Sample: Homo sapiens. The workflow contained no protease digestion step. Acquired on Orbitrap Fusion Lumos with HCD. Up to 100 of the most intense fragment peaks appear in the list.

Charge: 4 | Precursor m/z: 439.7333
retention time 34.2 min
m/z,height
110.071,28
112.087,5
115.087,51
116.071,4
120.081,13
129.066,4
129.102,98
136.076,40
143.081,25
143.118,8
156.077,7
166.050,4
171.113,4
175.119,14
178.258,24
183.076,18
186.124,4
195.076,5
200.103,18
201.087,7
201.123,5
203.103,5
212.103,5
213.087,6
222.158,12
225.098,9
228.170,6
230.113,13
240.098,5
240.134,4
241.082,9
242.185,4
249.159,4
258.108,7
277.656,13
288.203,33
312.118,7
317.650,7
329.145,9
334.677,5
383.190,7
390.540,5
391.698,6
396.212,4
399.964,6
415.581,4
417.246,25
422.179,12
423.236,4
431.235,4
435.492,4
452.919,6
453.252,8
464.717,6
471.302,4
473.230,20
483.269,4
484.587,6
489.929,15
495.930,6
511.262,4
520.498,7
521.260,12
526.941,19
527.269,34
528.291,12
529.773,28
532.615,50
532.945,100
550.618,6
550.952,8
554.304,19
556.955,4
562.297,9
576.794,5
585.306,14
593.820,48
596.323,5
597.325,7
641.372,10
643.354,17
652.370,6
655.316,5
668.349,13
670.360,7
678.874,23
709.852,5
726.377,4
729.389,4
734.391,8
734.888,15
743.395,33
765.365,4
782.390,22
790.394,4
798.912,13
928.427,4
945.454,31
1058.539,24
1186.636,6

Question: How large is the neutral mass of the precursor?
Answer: It comes to 1754.904 Da, via (m/z − 1.00728) × 4.

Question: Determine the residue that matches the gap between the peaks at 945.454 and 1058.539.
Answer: The spacing of 113.085 matches leucine or isoleucine (L/I), whose residue mass is 113.084.

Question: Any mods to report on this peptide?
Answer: No modifications to list.

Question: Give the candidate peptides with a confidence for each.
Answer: AAQEAVKLYNNHEIR
Assignment confidence: firm, 99%
Other candidates: none

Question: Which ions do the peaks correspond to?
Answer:
175.119  y1 +R
288.203  y2 +I
417.246  y3 +E
554.304  y4 +H
277.656  y4 2+
668.349  y5 +N
334.677  y5 2+
782.390  y6 +N
391.698  y6 2+
945.454  y7 +Y
473.230  y7 2+
1058.539  y8 +L
529.773  y8 2+
1186.636  y9 +K
593.820  y9 2+
396.212  y9 3+
643.354  y10 2+ +V
678.874  y11 2+ +A
452.919  y11 3+
743.395  y12 2+ +E
495.930  y12 3+
562.297  y14 3+ +AQ
143.081  b2 +AA
765.365  y6-NH3
928.427  y7-NH3
464.717  y7-NH3 2+
521.260  y8-NH3 2+
585.306  y9-NH3 2+
670.360  y11-NH3 2+
734.391  y12-H2O 2+
734.888  y12-NH3 2+
798.912  y13-NH3 2+
115.087  a2
143.118  internal-AV-CO
171.113  internal-AV
183.076  internal-EA-H2O
200.103  internal-AQ
201.087  internal-EA
228.170  internal-VK
230.113  internal-QE-CO
240.098  internal-QE-H2O
242.185  internal-KL
258.108  internal-QE
329.145  internal-AQE
110.071  imm. H
112.087  imm. R-NH3
136.076  imm. Y
453.252  y11 3+ isotope

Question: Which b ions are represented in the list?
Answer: b2.

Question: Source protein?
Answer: Heterogeneous nuclear ribonucleoprotein Q (SYNCRIP, O60506), residues 215 to 229.

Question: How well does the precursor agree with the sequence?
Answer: The calculated value is m/z 439.7339, and the resulting error is -1.3 ppm.